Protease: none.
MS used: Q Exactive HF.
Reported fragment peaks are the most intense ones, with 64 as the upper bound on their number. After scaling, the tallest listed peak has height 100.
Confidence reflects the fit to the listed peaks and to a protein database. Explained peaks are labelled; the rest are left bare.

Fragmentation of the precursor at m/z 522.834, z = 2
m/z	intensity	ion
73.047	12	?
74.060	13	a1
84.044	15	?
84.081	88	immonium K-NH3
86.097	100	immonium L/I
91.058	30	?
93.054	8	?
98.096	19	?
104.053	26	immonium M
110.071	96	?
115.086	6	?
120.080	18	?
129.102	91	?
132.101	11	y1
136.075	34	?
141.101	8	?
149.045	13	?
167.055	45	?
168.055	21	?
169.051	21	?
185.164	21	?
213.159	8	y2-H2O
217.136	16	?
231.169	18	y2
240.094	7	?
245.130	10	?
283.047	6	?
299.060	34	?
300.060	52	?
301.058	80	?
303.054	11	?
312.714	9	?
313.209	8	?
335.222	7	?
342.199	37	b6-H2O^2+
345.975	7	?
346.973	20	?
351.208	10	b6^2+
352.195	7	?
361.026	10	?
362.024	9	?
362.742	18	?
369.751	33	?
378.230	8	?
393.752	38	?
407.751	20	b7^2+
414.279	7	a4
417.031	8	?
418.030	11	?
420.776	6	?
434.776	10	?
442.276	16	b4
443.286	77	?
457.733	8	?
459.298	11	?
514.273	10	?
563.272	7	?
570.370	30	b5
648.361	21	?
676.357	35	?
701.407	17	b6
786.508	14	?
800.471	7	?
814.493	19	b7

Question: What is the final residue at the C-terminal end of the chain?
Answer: L/I = leucine or isoleucine.

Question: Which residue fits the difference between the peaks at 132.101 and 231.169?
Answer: That is a gap of 99.068, so it matches valine (V) (residue mass 99.068).

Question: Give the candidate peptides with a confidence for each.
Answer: TRAIKMLVL
Estimated probability: 98%
Other candidates: none found

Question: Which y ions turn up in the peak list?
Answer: y1 and y2.

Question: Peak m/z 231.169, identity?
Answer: Assignment for m/z 231.169: y2, i.e. the last 2 residues (VL), charge 1+.

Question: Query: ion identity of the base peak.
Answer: Identity of m/z 86.097: immonium L/I - the immonium ion of leucine or isoleucine.

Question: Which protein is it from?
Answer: Eukaryotic initiation factor 4A-III (EIF4A3, P38919), residues 178 to 186.